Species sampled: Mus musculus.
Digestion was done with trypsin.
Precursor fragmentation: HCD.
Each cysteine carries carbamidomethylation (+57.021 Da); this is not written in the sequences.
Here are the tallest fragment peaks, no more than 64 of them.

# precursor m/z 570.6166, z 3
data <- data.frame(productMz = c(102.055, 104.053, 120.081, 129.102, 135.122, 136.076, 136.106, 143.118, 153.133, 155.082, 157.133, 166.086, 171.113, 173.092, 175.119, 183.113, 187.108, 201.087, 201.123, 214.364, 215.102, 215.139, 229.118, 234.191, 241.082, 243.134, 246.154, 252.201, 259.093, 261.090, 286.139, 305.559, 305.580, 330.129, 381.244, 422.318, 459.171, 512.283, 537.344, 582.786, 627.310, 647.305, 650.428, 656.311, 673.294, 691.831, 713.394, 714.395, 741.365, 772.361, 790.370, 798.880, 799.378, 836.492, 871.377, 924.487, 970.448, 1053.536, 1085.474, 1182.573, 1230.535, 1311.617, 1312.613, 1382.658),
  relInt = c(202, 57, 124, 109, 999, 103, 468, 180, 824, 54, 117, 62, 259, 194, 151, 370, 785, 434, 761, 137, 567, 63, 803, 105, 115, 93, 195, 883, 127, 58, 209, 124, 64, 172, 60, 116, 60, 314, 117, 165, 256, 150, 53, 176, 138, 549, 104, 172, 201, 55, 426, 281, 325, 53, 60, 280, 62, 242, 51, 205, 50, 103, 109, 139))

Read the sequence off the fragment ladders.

Taking the precursor at m/z 570.6166 with its charge of 3+, we get a neutral mass of 1708.828 Da.

y fragments, read from the C-terminus, starting with one water and one proton (19.018):
y1 153.133: +134.115 = K(+6.02)
y2 252.201: +99.068 = V
y3 381.244: +129.043 = E
y4 512.283: +131.039 = M
y5 627.310: +115.027 = D
y6 790.370: +163.060 = Y
y7 924.487: +134.117 = K(+6.02)
y8 1053.536: +129.049 = E
y9 1182.573: +129.037 = E
y10 1311.617: +129.044 = E
y11 1382.658: +71.041 = A
What remains between the final y ion and the whole peptide (MH+)? 327.18 = a gap (residues unknown)

That gives [327.18]AEEEK(+6.02)YDMEVK(+6.02); these steps do not settle the rest.

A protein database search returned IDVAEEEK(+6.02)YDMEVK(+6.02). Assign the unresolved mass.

IDV accounts for the 327.18 gap (calc. 327.179).
The whole peptide comes to 1708.827 Da, against 1708.828 measured.

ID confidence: very high, 99%
Peak labels:
| m/z | ion |
|---|---|
| 135.12 | y1-H2O |
| 252.20 | y2 |
| 153.13 | y1 |
| 229.12 | b2 |
| 187.11 | int DV-CO |
| 201.12 | a2 |
| 215.10 | int DV |
| 691.83 | y11^2+ |
| 136.11 | y1-NH3 |
| 201.09 | int AE |
| 790.37 | y6 |
| 799.38 | y13^2+ isotope |
| 512.28 | y4 |
| 798.88 | y13^2+ |
| 924.49 | y7 |
| 171.11 | int VA |
| 627.31 | y5 |
| 1053.54 | y8 |
| 286.14 | int DVA |
| 1182.57 | y9 |
| 102.06 | imm E |
| 741.37 | y12^2+ |
| 173.09 | int AE-CO |
| 143.12 | int VA-CO |
| 656.31 | y10^2+ |
| 330.13 | int AEE |
| 582.79 | y9-H2O^2+ |
| 647.31 | y10-H2O^2+ |
| 1382.66 | y11 |
| 259.09 | int EE |
| 241.08 | int EE-H2O |
| 1312.61 | y10 isotope |
| 234.19 | y2-H2O |
| 136.08 | imm Y |
| 1311.62 | y10 |
| 381.24 | y3 |
| 459.17 | int AEEE |
| 261.09 | int ME |
| 104.05 | imm M |
| 772.36 | y6-H2O |